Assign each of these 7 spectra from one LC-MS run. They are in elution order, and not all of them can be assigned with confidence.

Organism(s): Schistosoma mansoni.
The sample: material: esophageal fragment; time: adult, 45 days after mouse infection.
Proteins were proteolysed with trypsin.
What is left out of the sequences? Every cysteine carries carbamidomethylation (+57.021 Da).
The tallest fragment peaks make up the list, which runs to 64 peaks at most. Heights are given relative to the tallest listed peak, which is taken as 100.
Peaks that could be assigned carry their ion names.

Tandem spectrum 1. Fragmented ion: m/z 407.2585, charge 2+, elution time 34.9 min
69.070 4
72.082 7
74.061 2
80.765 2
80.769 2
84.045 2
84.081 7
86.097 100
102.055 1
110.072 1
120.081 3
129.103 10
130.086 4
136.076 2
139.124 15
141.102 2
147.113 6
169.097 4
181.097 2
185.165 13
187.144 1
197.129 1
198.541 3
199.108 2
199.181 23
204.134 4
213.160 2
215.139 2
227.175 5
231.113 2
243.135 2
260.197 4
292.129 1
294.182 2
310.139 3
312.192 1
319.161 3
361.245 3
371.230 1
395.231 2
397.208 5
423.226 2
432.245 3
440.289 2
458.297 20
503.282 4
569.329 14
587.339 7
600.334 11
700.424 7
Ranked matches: unidentified

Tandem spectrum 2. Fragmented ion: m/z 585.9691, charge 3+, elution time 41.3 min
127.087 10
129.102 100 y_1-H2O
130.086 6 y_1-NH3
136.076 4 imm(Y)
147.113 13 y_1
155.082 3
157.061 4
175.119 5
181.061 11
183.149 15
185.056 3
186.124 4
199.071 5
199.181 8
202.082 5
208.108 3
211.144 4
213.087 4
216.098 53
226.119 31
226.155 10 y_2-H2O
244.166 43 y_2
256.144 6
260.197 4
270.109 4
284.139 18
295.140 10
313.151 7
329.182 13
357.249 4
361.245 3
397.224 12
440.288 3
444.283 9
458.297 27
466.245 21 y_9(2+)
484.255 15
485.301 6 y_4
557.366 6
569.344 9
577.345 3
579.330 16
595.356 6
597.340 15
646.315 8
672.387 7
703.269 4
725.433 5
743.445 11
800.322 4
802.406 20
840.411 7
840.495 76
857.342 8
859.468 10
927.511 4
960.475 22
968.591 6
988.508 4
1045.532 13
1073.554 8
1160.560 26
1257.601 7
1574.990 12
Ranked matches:
1. KIIYFCGNSMGLQPK | 0.60
2. KPEEINELGVNDELR selected as M+1 | 0.10
3. anything else | 0.30
The evidence is split between these peptides.
Probable second peptide in the scan: SNKPWISLPK (2+), giving b_2 202.082, y_3 357.249, y_4 444.283, y_5 557.366, y_6 743.445, y_7 840.495, y_8 968.591

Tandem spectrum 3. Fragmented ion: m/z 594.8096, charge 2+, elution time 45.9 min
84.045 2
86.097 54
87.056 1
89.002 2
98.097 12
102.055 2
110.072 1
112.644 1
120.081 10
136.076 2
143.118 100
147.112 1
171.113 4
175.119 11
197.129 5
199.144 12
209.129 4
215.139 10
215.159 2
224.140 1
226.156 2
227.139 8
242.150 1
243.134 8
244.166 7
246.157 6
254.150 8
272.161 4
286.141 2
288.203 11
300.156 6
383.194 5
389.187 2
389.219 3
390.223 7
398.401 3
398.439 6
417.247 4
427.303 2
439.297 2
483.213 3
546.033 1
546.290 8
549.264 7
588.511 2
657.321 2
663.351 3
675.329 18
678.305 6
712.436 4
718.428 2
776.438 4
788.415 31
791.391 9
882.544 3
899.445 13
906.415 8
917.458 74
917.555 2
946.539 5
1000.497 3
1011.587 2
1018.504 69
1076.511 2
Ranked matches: not identified

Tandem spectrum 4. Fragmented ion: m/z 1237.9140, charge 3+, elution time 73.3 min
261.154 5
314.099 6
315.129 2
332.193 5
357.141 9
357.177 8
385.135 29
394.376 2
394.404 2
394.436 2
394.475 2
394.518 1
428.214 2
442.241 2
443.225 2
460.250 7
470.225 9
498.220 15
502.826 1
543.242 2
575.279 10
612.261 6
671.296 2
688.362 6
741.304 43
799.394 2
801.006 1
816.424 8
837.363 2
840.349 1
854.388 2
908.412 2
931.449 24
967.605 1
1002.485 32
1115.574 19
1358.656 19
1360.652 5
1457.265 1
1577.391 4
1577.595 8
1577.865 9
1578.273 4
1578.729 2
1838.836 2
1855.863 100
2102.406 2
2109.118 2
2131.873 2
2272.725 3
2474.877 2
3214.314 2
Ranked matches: no peptide assigned

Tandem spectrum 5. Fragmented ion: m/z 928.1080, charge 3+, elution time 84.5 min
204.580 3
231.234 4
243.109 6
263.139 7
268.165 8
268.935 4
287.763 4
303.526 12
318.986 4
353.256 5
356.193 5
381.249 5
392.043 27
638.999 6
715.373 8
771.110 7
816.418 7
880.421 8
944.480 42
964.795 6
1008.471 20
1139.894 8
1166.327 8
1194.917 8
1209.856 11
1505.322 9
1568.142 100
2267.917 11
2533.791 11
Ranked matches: unidentified

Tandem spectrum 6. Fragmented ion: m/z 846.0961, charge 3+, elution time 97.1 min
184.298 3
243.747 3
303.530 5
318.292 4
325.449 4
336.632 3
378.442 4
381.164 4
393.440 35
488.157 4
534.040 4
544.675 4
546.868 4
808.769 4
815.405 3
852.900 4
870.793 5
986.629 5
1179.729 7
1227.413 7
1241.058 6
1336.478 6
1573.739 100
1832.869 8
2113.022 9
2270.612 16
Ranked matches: unknown

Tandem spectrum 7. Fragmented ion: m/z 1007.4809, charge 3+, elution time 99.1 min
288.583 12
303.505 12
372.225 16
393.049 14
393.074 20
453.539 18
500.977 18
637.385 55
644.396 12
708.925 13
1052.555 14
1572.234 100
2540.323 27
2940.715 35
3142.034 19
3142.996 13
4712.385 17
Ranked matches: none found